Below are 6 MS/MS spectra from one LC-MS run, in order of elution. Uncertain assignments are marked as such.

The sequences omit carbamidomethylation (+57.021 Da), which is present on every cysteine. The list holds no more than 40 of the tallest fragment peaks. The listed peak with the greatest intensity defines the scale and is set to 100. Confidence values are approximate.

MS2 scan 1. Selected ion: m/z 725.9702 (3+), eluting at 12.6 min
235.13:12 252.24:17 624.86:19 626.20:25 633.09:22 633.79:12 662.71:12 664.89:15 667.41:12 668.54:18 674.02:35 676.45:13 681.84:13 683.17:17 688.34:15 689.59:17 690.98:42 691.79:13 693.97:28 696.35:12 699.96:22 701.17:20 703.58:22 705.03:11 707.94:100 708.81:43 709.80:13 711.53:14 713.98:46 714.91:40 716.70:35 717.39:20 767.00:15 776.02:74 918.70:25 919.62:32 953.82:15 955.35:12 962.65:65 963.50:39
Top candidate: NHSGNDERDEEDEERESK at M+1
Estimated probability: 0.60
Alternative assignments: none close
Peak assignments:
711.53	y11^2
776.02	y12^2 +E
918.70	y15^2 +GND
962.65	y16^2 +S
252.24	b2 +NH
699.96	b12^2
767.00	y12-H2O^2
235.13	b2-NH3
690.98	b12-H2O^2

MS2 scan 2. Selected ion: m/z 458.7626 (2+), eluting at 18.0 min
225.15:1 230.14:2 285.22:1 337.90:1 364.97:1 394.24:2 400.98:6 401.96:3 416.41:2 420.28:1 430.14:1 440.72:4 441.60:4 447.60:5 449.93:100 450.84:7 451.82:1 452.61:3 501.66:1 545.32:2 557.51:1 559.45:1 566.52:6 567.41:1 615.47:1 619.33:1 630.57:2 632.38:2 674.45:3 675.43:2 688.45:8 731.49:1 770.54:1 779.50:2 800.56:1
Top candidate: ELEEIRK
Estimated probability: 0.85
Alternative assignments: none close
Modified residues: none; Precursor mass error: +8.8 ppm; Cleavages seen: 3 of 6
Peak assignments:
545.32	y4
674.45	y5 +E
394.24	y6^2 +L
449.93	prec-H2O^2
675.43	y5+i

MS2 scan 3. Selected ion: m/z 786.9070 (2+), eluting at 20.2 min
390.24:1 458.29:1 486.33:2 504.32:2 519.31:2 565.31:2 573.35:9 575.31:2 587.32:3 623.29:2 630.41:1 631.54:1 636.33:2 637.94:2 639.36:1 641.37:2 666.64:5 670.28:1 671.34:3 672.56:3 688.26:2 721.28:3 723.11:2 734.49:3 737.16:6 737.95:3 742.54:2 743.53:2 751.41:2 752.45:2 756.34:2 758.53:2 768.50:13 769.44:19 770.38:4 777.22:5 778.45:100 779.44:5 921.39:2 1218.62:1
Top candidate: QLGGPEAAKSDETAAK
Estimated probability: 0.80
Alternative assignments: none close
Peak assignments:
721.28	y7
666.64	y14^2

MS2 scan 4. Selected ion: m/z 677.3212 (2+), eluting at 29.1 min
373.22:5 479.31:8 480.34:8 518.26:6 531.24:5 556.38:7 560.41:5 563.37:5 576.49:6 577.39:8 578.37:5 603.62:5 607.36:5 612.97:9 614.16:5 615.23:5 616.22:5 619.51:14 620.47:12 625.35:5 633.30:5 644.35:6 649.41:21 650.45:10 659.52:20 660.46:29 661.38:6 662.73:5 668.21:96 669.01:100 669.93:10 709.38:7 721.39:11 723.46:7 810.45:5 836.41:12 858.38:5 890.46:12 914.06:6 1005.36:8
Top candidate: QNFQDNQFQGK
Estimated probability: 0.99
Alternative assignments: none close
Modified residues: none; Precursor mass error: +12.5 ppm; Cleavages seen: 5 of 10
Peak assignments:
479.31	y4
607.36	y5 +Q
721.39	y6 +N
836.41	y7 +D
556.38	y9^2 +FQ
518.26	b4
633.30	b5 +D
373.22	b3-NH3
858.38	b7-NH3
1005.36	b8-NH3
668.21	prec-H2O^2

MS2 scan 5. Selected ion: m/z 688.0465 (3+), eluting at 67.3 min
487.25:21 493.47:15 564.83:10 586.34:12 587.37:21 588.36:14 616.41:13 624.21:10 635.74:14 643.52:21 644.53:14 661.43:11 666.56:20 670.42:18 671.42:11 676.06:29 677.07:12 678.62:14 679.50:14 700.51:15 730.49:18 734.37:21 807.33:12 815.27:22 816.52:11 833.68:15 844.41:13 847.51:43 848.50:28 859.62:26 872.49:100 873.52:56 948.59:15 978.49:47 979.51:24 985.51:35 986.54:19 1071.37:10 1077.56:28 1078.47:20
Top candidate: RIDFSDIMVLGDINTKPK
Estimated probability: 0.90
Alternative assignments: none close
Modified residues: none; Precursor mass error: +12.0 ppm; Cleavages seen: 7 of 17
Peak assignments:
587.37	y5
700.51	y6 +I
872.49	y8 +GD
985.51	y9 +L
493.47	y9^2
734.37	b6
847.51	b7 +I
978.49	b8 +M
1077.56	b9 +V
848.50	b7+i
873.52	y8+i
979.51	b8+i
986.54	y9+i
1078.47	b9+i

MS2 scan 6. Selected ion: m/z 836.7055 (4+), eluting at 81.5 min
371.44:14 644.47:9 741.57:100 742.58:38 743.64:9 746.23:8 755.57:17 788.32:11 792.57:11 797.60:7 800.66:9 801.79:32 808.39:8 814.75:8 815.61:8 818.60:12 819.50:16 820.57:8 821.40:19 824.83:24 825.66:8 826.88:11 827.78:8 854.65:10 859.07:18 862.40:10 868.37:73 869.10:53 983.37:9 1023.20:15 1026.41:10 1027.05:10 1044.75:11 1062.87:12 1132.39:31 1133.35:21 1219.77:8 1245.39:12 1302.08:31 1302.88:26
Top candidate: VLLSLEHGLWAPNLHFHSPNPEIPALLDGR at M+1
Estimated probability: 0.55
Alternative assignments: VLLSLEHGLWAPN(+0.98)LHFHSPNPEIPALLDGR (0.20); VLLSLEHGLWAPNLHFHSPN(+0.98)PEIPALLDGR (0.10)
Peak assignments for the first candidate:
644.47	y6
741.57	y7 +P
371.44	y7^2
854.65	y8 +I
1062.87	y19^2
792.57	b7
1219.77	b11
1026.41	b18^2
1132.39	b20^2 +PN
1245.39	b22^2 +PE
1302.08	b23^2 +I
868.37	b23^3
821.40	a8
983.37	y9 or b17^2
742.58	y7+i

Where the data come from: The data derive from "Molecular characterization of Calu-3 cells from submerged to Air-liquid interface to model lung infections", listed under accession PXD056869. The biological material was derived from Homo sapiens. Calu-3 lung epithelial cells were grown submerged (non-polarized) or at air-liquid interface (polarized) and profiled by label-free proteomics. The study asks which pathways differ between the two culture conditions and how polarization affects SARS-CoV-2 susceptibility. Experimental condition: strain: Calu-3; material: lung epithelial cells. The proteins underwent trypsin digestion. Acquisition: CID on LTQ Orbitrap Velos. Fragment tolerance: 0.5 m/z.